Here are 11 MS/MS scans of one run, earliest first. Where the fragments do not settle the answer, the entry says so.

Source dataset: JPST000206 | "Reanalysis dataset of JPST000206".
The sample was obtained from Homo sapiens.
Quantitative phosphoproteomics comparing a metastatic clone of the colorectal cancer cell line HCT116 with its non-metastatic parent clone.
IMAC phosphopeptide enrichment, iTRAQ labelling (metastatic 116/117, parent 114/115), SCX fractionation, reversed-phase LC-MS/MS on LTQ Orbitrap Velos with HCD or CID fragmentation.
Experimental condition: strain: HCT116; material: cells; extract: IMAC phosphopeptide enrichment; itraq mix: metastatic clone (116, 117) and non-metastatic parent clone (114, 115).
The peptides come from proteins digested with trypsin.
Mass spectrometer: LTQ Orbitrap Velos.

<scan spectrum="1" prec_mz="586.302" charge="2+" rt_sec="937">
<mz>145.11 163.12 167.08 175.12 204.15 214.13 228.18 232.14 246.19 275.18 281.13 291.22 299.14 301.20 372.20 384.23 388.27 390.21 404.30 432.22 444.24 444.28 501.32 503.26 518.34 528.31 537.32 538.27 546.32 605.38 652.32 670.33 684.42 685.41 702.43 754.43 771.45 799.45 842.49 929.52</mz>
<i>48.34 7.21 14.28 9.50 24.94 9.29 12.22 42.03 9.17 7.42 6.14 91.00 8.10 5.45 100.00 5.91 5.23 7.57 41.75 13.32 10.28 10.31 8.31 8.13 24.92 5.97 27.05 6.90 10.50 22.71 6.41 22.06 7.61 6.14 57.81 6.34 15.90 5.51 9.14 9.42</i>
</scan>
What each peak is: 291.22 y1 +K[iTRAQ4plex] | 404.30 y2 +I | 518.34 y3 +N | 605.38 y4 +S | 702.43 y5 +P | 232.14 b1 +[iTRAQ4plex]-S | 501.32 y3-NH3 | 684.42 y5-H2O | 771.45 y6-H3PO4 | 842.49 y7-H3PO4 | 372.20 b3-H3PO4 | 670.33 b6-H3PO4 | 204.15 a1 | 275.18 a2 | 537.32 p-H3PO4++ | 281.13 int. PSN-H2O | 299.14 int. PSN | 145.11 whole tag
Proposed peptide: [iTRAQ4plex]-SAS[Phospho]PSNIK[iTRAQ4plex] (99%)
Intensity explained: 75%

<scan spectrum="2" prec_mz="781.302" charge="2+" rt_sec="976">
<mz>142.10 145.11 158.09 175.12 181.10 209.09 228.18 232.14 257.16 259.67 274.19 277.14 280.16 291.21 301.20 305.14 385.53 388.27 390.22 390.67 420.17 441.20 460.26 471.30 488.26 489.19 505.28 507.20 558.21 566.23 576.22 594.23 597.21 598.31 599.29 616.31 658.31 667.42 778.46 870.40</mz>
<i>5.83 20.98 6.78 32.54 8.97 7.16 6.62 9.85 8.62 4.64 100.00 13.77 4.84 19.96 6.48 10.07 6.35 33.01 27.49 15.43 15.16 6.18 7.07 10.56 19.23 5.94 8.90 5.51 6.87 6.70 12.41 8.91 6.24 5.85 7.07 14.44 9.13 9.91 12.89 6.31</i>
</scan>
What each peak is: 175.12 y1 +R | 274.19 y2 +V | 305.14 b1 +[iTRAQ4plex]-C[Carbamidomethyl] | 420.17 b2 +D | 507.20 b3 +S | 594.23 b4 +S | 158.09 y1-NH3 | 257.16 y2-NH3 | 658.31 y6-H3PO4 | 870.40 y8-H3PO4 | 489.19 b3-H2O | 576.22 b4-H2O | 277.14 a1 | 566.23 a4 | 145.11 whole tag
Proposed peptide: [iTRAQ4plex]-C[Carbamidomethyl]DSSPDS[Phospho]AEDVR (98%)
Intensity explained: 49%

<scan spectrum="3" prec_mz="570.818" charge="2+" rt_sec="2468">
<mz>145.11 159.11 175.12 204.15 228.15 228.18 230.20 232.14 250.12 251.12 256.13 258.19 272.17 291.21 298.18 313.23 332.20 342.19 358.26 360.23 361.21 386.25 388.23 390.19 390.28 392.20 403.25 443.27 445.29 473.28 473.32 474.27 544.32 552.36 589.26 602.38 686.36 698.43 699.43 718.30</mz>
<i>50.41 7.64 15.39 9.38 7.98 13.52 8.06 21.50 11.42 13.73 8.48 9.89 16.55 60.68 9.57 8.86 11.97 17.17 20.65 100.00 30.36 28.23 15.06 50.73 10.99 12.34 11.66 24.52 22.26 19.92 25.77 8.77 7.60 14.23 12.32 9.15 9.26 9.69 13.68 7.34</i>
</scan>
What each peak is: 291.21 y1 +K[iTRAQ4plex] | 390.28 y2 +V | 258.19 b1 +[iTRAQ4plex]-I | 386.25 b2 +Q | 473.28 b3 +S | 230.20 a1 | 358.26 a2 | 445.29 a3 | 145.11 whole tag
Proposed peptide: [iTRAQ4plex]-IQST[Phospho]PVK[iTRAQ4plex] (95%)
Intensity explained: 30%

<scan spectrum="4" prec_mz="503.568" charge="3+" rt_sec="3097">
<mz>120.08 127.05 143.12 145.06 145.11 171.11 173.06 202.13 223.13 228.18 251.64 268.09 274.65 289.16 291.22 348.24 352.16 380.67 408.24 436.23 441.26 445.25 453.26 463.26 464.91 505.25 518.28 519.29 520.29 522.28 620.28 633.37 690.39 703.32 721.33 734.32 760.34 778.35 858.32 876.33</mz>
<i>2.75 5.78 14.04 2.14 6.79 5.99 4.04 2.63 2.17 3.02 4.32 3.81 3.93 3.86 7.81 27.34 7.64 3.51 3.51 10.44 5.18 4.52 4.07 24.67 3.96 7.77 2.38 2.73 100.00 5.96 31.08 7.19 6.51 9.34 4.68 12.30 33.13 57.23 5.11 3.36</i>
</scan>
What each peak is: 291.22 y1 +K[iTRAQ4plex] | 348.24 y2 +G | 463.26 y3 +D | 520.29 y4 +G | 633.37 y5 +L | 690.39 y6 +G | 202.13 b1 +[iTRAQ4plex]-G | 289.16 b2 +S | 436.23 b3 +F | 876.33 b7 | 445.25 y3-H2O | 223.13 y3-H2O++ | 251.64 y4-H2O++ | 505.25 b4-H3PO4 | 620.28 b5-H3PO4 | 721.33 b6-H3PO4 | 778.35 b7-H3PO4 | 858.32 b7-H2O | 408.24 a3 | 143.12 int. GL-CO | 145.06 int. GD-CO | 171.11 int. GL | 173.06 int. GD | 120.08 immonium F | 145.11 whole tag
Proposed peptide: [iTRAQ4plex]-GSFS[Phospho]DTGLGDGK[iTRAQ4plex] (98%)
Intensity explained: 77%

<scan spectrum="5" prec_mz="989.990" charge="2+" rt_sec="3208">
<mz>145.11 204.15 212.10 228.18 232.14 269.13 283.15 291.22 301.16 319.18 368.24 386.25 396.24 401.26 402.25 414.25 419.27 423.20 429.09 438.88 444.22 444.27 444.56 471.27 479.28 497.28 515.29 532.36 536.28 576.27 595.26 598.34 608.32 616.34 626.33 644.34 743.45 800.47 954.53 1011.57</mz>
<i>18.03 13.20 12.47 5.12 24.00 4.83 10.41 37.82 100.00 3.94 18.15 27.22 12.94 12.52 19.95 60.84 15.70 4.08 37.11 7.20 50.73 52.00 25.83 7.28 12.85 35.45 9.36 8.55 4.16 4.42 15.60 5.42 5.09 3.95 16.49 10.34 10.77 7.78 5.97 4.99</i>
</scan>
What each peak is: 291.22 y1 +K[iTRAQ4plex] | 419.27 y2 +Q | 532.36 y3 +I | 743.45 y5 +PN | 800.47 y6 +G | 1011.57 y9 +GPG | 232.14 b1 +[iTRAQ4plex]-S | 401.26 y2-H2O | 402.25 y2-NH3 | 301.16 b2-H3PO4 | 414.25 b3-H3PO4 | 515.29 b4-H3PO4 | 595.26 b4-H2O | 644.34 b5-H3PO4 | 204.15 a1 | 212.10 int. PN | 269.13 int. GPN | 423.20 int. PGGPN
Proposed peptide: [iTRAQ4plex]-SS[Phospho]ITEPEGPGGPNIQK[iTRAQ4plex] (95%)
Intensity explained: 50%

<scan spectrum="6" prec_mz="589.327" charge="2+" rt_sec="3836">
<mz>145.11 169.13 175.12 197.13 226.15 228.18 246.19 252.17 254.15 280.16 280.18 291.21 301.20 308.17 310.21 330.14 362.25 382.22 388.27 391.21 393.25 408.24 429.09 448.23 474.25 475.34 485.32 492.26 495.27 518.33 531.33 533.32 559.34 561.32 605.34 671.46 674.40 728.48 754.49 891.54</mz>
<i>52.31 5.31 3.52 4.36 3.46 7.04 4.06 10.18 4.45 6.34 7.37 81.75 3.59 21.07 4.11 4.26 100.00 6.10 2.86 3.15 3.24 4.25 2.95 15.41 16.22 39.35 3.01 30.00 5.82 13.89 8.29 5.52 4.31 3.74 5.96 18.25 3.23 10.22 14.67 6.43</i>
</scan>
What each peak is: 291.21 y1 +K[iTRAQ4plex] | 362.25 y2 +A | 475.34 y3 +I | 308.17 b1 +[iTRAQ4plex]-Y | 671.46 y5-H3PO4 | 391.21 b2-H2O | 492.26 b3-H3PO4 | 605.34 b4-H3PO4 | 145.11 whole tag
Proposed peptide: [iTRAQ4plex]-YTT[Phospho]LIAK[iTRAQ4plex] (80%) / [iTRAQ4plex]-YT[Phospho]TLIAK[iTRAQ4plex] (20%)
Too few site-determining ions to place the modification firmly.

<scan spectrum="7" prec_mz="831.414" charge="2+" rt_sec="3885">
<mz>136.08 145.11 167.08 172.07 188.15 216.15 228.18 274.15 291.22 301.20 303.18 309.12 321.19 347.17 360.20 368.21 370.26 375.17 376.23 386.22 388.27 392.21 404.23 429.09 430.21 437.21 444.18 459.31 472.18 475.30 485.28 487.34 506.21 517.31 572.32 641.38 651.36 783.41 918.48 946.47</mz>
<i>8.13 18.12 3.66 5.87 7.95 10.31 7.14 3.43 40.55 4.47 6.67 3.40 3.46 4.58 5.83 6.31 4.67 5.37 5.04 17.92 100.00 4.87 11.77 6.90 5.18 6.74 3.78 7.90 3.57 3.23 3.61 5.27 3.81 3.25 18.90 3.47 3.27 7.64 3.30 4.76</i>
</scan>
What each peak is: 291.22 y1 +K[iTRAQ4plex] | 388.27 y2 +P | 487.34 y3 +V | 216.15 b1 +[iTRAQ4plex]-A | 303.18 b2 +S | 404.23 b3 +T | 370.26 y2-H2O | 386.22 b3-H2O | 485.28 b4-H2O | 572.32 b5-H3PO4 | 783.41 b8-H3PO4 | 946.47 b9-H3PO4 | 188.15 a1 | 376.23 a3 | 375.17 int. PGGY | 506.21 int. PGGYM | 136.08 immonium Y | 145.11 whole tag
Proposed peptide: [iTRAQ4plex]-ASTVS[Phospho]PGGYMVPK[iTRAQ4plex] (98%)
Intensity explained: 73%

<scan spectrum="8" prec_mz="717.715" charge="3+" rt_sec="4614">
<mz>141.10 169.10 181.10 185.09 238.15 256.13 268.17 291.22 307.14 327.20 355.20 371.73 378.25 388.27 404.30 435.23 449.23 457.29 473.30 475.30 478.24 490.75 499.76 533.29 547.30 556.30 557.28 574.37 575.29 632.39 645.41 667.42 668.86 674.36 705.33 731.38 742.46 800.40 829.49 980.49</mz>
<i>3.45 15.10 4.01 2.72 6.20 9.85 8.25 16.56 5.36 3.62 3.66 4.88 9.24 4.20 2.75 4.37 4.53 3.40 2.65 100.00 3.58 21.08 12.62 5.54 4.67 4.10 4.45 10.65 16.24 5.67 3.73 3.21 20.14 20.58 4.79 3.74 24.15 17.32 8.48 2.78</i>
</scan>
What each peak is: 291.22 y1 +K[iTRAQ4plex] | 378.25 y2 +S | 475.30 y3 +P | 238.15 y3++ | 574.37 y4 +V | 645.41 y5 +A | 742.46 y6 +P | 371.73 y6++ | 829.49 y7 +S | 575.29 b5 | 674.36 b6 +V | 731.38 b7 +G | 457.29 y3-H2O | 557.28 b5-H2O | 800.40 b8-H3PO4 | 547.30 a5 | 141.10 int. PA-CO | 169.10 int. PA | 185.09 int. SP | 256.13 int. SPA | 268.17 int. PAV | 355.20 int. SPAV
Proposed peptide: [iTRAQ4plex]-GGTSQVGS[Phospho]PTLLSPAVPSK[iTRAQ4plex] (98%)
Intensity explained: 72%

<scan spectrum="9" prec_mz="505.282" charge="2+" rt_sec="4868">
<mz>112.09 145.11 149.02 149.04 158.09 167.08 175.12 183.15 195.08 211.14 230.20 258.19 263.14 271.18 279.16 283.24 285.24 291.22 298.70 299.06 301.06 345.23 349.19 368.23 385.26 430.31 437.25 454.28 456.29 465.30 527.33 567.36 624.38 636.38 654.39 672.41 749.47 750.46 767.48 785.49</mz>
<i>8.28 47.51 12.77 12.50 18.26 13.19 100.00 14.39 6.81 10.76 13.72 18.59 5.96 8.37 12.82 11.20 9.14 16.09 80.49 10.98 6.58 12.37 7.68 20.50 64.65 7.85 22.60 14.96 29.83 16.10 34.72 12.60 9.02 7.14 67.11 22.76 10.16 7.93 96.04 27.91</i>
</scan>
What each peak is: 175.12 y1 +R | 385.26 y3 +PL | 258.19 b1 +[iTRAQ4plex]-L | 345.23 b2 +S | 158.09 y1-NH3 | 271.18 y2-NH3 | 368.23 y3-NH3 | 454.28 y4-H3PO4 | 567.36 y5-H3PO4 | 654.39 y6-H3PO4 | 527.33 b4-H3PO4 | 624.38 b5-H3PO4 | 230.20 a1 | 430.31 a3 | 456.29 p-H3PO4++ | 183.15 int. PL-CO | 211.14 int. PL | 112.09 immonium R-NH3 | 145.11 whole tag
Proposed peptide: [iTRAQ4plex]-LSLS[Phospho]PLR (98%)
Intensity explained: 55%

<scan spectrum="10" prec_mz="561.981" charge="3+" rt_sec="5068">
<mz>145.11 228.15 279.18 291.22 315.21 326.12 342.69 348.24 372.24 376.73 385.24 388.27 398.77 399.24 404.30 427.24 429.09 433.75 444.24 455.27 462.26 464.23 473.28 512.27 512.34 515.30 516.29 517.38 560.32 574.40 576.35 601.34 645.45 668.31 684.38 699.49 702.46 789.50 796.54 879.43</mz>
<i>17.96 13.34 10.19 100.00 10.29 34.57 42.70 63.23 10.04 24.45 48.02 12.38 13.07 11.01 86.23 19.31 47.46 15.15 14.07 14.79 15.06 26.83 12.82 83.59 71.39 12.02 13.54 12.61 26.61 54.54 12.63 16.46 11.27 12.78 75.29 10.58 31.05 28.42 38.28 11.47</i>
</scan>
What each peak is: 291.22 y1 +K[iTRAQ4plex] | 404.30 y2 +L | 517.38 y3 +L | 574.40 y4 +G | 645.45 y5 +A | 702.46 y6 +G | 789.50 y7 +S | 315.21 b2 +[iTRAQ4plex]-AV | 372.24 b3 +G | 473.28 b4 +T | 601.34 b5 +Q | 455.27 b4-H2O | 684.38 b6-H3PO4 | 145.11 whole tag
Proposed peptide: [iTRAQ4plex]-AVGTQT[Phospho]LSGAGLLK[iTRAQ4plex] (98%)
Intensity explained: 41%

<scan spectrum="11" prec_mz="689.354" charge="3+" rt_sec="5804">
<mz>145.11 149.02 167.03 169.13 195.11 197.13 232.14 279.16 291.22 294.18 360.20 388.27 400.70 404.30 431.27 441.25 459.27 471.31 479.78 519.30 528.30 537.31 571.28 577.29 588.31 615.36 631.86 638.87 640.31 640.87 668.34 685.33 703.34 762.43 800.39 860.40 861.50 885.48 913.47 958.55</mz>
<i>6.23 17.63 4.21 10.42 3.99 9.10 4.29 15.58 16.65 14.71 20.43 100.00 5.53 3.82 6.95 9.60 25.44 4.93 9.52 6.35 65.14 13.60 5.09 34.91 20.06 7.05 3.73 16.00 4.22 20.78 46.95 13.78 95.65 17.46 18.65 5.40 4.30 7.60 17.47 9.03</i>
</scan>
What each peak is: 291.22 y1 +K[iTRAQ4plex] | 388.27 y2 +P | 860.40 y6 | 577.29 y9++ +PPV | 232.14 b1 +[iTRAQ4plex]-S | 360.20 b2 +Q | 459.27 b3 +V | 588.31 b4 +E | 703.34 b5 +D | 800.39 b6 +P | 913.47 b7 +L | 471.31 y3-H3PO4 | 615.36 y5-H3PO4 | 762.43 y6-H3PO4 | 861.50 y7-H3PO4 | 958.55 y8-H3PO4 | 479.78 y8-H3PO4++ | 528.30 y9-H3PO4++ | 571.28 b4-NH3 | 685.33 b5-H2O | 431.27 a3 | 885.48 a7 | 169.13 int. PV-CO | 195.11 int. PP | 197.13 int. PV | 294.18 int. PPV | 441.25 int. PPVF | 145.11 whole tag
Proposed peptide: [iTRAQ4plex]-SQVEDPLPPVFSGT[Phospho]PK[iTRAQ4plex] (90%) / [iTRAQ4plex]-SQVEDPLPPVFS[Phospho]GTPK[iTRAQ4plex] (5%)
Too few site-determining ions to place the modification firmly.
Intensity explained: 78%